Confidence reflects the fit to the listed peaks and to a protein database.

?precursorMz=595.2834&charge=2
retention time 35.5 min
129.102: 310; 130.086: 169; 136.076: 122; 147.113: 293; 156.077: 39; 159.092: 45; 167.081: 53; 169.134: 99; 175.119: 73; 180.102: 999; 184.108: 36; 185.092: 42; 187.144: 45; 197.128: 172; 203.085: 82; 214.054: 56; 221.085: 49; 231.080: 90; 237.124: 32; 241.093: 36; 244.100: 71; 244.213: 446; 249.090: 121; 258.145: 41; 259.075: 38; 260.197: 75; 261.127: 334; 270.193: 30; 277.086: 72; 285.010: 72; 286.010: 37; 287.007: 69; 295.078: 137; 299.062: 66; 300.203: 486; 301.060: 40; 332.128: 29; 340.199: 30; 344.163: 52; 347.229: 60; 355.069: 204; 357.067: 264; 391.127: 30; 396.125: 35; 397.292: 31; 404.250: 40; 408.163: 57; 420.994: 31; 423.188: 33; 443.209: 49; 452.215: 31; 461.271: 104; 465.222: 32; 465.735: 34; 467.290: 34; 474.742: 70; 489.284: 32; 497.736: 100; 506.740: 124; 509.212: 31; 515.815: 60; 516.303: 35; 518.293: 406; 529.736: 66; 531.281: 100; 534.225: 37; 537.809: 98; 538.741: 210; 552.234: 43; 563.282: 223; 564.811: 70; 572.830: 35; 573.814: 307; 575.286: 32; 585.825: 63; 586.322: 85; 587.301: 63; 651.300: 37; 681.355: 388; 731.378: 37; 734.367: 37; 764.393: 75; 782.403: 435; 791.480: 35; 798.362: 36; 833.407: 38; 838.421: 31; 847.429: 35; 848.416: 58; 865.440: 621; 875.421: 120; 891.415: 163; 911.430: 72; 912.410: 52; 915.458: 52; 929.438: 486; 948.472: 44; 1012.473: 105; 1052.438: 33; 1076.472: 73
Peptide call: IM[Oxidation]M[Oxidation]TYGGGSIK - confident, 99%
Modifications: oxidation on M2 and oxidation on M3; Monoisotopic mass: 1188.5519 Da; Intensity explained: 46%; Backbone bonds with an ion: 10 of 10; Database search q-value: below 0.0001; Neutral mass: 1188.552 Da
Fragment matches: 147.11 [y1], 260.20 [y2], 347.23 [y3], 404.25 [y4], 461.27 [y5], 518.29 [y6], 681.36 [y7], 782.40 [y8], 929.44 [y9], 465.22 [y9^2+], 1076.47 [y10], 538.74 [y10^2+], 261.13 [b2], 408.16 [b3], 509.21 [b4], 129.10 [y1-H2O], 130.09 [y1-NH3], 764.39 [y8-H2O], 865.44 [y9-CH4SO], 911.43 [y9-H2O], 912.41 [y9-NH3], 1012.47 [y10-CH4SO], 506.74 [y10-CH4SO^2+], 529.74 [y10-H2O^2+], 197.13 [b2-CH4SO], 344.16 [b3-CH4SO], 563.28 [parent-CH4SO^2+], 258.15 [internal GSI], 396.13 [internal M[Oxidation]M[Oxidation]T], 136.08 [imm(Y)]
Likely co-fragmented peptide: M[Oxidation]ENFVEM[Oxidation]EK (2+), giving 277.09 [b2], 391.13 [b3], 423.19 [y3], 552.23 [y4], 651.30 [y5]

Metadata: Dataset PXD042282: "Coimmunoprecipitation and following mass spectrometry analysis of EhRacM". Sample species: Entamoeba histolytica HM-1:IMSS. Digestion of the proteins employed trypsin. These spectra were measured on Orbitrap Fusion Lumos.